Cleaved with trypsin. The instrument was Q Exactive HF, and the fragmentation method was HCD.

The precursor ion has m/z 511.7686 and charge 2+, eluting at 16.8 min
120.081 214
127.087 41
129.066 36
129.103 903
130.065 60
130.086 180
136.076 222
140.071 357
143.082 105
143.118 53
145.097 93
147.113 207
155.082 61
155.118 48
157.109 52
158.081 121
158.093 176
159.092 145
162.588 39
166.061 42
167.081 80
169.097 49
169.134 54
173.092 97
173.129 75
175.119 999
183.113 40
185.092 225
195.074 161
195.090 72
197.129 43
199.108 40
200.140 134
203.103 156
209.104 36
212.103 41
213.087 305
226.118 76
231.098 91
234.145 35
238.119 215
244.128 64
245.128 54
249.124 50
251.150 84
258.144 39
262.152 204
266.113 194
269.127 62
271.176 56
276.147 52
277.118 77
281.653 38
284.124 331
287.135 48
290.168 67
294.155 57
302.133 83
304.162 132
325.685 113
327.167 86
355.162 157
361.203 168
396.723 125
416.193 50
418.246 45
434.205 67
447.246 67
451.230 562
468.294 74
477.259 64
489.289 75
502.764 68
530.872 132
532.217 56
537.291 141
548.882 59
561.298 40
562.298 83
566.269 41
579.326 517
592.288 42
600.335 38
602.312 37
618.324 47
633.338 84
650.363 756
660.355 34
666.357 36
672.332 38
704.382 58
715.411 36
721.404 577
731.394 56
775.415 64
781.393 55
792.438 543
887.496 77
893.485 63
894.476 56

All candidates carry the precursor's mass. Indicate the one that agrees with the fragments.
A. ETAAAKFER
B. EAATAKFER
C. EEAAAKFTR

Option A: ETAAAKFER.

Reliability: secure, 99%
Annotated peaks: F immonium 120.08, AA internal 143.08, TA-CO internal 145.10, TA-H2O internal 155.08, y(1)-H2O 157.11, y(1)-NH3 158.09, TA internal 173.09, y(1) 175.12, AK internal 200.14, a(2) 203.10, b(2)-H2O 213.09, TAA-H2O internal 226.12, b(2) 231.10, TAA internal 244.13, FE-CO internal 249.12, AAK internal 271.18, FE internal 277.12, y(4)-NH3 2+ 281.65, b(3)-H2O 284.12, y(2)-NH3 287.14, y(4) 2+ 290.17, b(3) 302.13, y(2) 304.16, y(5) 2+ 325.69, b(4)-H2O 355.16, y(6) 2+ 361.20, y(7) 2+ 396.72, AAKF internal 418.25, y(3)-NH3 434.21, y(8) 2+ 447.25, y(3) 451.23, p-H2O 2+ 502.76, y(4)-NH3 562.30, y(4) 579.33, y(5)-NH3 633.34, y(5) 650.36, y(6) 721.40, y(7)-NH3 775.42, y(7) 792.44, y(8) 893.49